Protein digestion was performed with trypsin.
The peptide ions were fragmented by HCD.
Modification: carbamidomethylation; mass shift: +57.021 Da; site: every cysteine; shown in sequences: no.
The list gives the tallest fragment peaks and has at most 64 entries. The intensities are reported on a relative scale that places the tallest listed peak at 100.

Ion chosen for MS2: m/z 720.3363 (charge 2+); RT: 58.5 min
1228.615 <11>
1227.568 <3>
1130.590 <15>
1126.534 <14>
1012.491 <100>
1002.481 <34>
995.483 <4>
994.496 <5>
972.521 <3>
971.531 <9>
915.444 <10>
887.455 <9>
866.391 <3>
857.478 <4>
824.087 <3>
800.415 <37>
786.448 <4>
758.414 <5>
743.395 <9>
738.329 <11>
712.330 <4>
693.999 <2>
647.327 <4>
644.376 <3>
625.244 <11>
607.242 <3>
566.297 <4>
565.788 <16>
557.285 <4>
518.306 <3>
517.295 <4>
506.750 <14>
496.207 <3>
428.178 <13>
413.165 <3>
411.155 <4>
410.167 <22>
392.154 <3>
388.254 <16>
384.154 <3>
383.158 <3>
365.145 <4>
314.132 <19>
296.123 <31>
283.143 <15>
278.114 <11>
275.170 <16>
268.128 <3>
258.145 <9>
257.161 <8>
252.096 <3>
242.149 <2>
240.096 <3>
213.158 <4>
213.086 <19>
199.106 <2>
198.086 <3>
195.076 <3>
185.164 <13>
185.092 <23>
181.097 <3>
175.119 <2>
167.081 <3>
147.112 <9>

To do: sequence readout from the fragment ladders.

At charge 2+, a precursor m/z of 720.3363 gives a neutral mass of 1438.658 Da.

From a start of water plus a proton (19.018), the y ions read from the C-terminal end:
y1 147.112: +128.094 = K
y2 275.170: +128.058 = Q
y3 388.254: +113.084 = L/I
y4 517.295: +129.041 = E
y6 743.395: +226.100 = a gap that may be E + P (this step gives no order)
y7 800.415: +57.020 = G
y8 915.444: +115.029 = D
y9 1012.491: +97.047 = P
y10 1126.534: +114.043 = N
y11 1227.568: +101.034 = T
From the end of the y ladder to the whole peptide (MH+): 212.10 = a gap that may be D + P (this step gives no order)

b ions: N-terminus first, starting mass one proton (1.007):
b2 213.086: +212.079 = a gap that may be D + P (this step gives no order)
b3 314.132: +101.046 = T
b4 428.178: +114.046 = N

These singly charged ions give only part of the sequence: [212.079 Da]TNPDG[226.100 Da]ELQK. Mass does not tell L from I, so L stands for either.

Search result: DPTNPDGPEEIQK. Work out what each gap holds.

212.079 Da is DP, whose residues add up to 212.080.
226.100 Da is PE, whose residues add up to 226.095.
Peptide mass: 1438.658 Da (calculated).

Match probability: 99%
Assigned peaks:
mz,ion
147.11,y1
181.10,int. PT-H2O
185.09,a2
195.08,b2-H2O
199.11,int. PT
213.09,b2
242.15,int. IQ
257.16,y2-H2O
258.15,y2-NH3
275.17,y2
296.12,b3-H2O
314.13,b3
388.25,y3
410.17,b4-H2O
411.16,b4-NH3
413.17,int. GPEE
428.18,b4
506.75,y9²⁺
517.30,y4
625.24,int. PDGPEE
743.40,y6
800.42,y7
915.44,y8
1012.49,y9
1126.53,y10
1227.57,y11